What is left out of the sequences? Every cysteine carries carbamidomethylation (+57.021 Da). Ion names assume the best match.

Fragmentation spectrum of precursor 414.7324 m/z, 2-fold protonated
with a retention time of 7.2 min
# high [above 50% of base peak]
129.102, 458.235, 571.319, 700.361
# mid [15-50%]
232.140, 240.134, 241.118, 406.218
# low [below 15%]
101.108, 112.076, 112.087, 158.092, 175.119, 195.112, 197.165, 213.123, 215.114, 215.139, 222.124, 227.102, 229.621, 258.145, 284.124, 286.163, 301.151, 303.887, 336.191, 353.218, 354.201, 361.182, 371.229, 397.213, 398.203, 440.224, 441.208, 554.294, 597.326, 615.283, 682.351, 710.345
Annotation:
* 175.119 = y1+ +R
* 232.140 = y2+ +G
* 361.182 = y3+ +E
* 458.235 = y4+ +P
* 229.621 = y4++
* 571.319 = y5+ +L
* 286.163 = y5++
* 700.361 = y6+ +E
* 258.145 = b2+ +KE
* 371.229 = b3+ +L
* 597.326 = b5+ +PE
* 158.092 = y1-NH3+
* 215.114 = y2-NH3+
* 440.224 = y4-H2O+
* 441.208 = y4-NH3+
* 554.294 = y5-NH3+
* 682.351 = y6-H2O+
* 240.134 = b2-H2O+
* 241.118 = b2-NH3+
* 353.218 = b3-H2O+
* 354.201 = b3-NH3+
* 101.108 = a1+
* 406.218 = prec-NH3++
* 227.102 = int PE
* 284.124 = int PEG
* 112.087 = R-NH3 immonium
Proposed sequence: KELPEGR - 99%
Modified residues: none
Calculated mass: 827.4501 Da
Matched intensity: 81%
Bond coverage: 6 of 6
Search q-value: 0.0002
Protein match: Titin (TTN, Q8WZ42)
Location: 23405-23411
Taxon: Homo sapiens
Precursor neutral mass: 827.450 Da
Order not shown by the fragments: none

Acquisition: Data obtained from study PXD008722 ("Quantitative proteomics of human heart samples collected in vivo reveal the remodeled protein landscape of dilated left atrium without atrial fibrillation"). Source species: Homo sapiens. Sample conditions: material: right atrium biopsy; clinical group: mitral valve regurgitation; fraction: 5. Enzymatic digestion was performed using trypsin. The fragmentation method was HCD, and the measurements were made on Q Exactive.